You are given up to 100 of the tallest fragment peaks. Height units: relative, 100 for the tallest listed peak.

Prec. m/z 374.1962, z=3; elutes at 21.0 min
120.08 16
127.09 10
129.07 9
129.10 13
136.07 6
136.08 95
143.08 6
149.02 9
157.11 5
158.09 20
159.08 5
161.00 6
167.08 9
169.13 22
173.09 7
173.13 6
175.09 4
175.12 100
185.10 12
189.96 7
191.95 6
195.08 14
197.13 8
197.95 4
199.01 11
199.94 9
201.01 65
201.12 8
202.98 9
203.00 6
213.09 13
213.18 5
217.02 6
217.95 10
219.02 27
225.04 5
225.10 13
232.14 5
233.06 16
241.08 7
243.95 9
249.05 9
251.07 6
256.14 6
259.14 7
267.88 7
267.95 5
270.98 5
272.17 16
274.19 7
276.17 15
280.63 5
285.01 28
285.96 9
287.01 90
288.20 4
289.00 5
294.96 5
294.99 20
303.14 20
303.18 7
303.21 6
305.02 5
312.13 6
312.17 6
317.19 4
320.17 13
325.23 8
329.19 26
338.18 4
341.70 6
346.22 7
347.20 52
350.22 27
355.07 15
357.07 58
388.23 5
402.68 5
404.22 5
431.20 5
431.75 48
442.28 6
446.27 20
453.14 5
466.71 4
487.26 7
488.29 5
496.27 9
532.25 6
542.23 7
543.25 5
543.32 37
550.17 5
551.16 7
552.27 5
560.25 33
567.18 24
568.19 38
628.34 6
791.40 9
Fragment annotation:
175.12  y1
276.17  y2
347.20  y3
446.27  y4
543.32  y5
272.17  y5^2+
350.22  y6^2+
431.75  y7^2+
496.27  y8^2+
157.11  y1-H2O
158.09  y1-NH3
259.14  y2-NH3
329.19  y3-H2O
341.70  y6-NH3^2+
487.26  y8-H2O^2+
241.08  b2-H2O
560.25  b4-H2O
280.63  b4-H2O^2+
136.08  imm. Y
Sequence: EEYRPVATR (99%)
Molecular formula: C48H77N15O16 | Precursor error: -0.4 ppm | Share of listed intensity explained: 37% | Bond coverage: 8 of 8 | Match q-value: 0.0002 | From protein: Dynein (PTSG_09935, F2UNK1) | Location: 4007-4015 | Precursor neutral mass: 1119.567 Da

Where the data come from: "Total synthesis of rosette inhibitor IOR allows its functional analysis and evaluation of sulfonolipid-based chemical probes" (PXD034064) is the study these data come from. The study examines the function and protein binding partners of the bacterial sulfonolipid IOR-1A, an inhibitor of rosette formation in the choanoflagellate Salpingoeca rosetta. Synthetic photoaffinity IOR probes were applied to live cells or lysates of S. rosetta and of the bacteria Algoriphagus machipongonensis and Echinicola pacifica. After UV crosslinking, probe-bound proteins were enriched and identified by chemical proteomics. The digest was prepared with trypsin.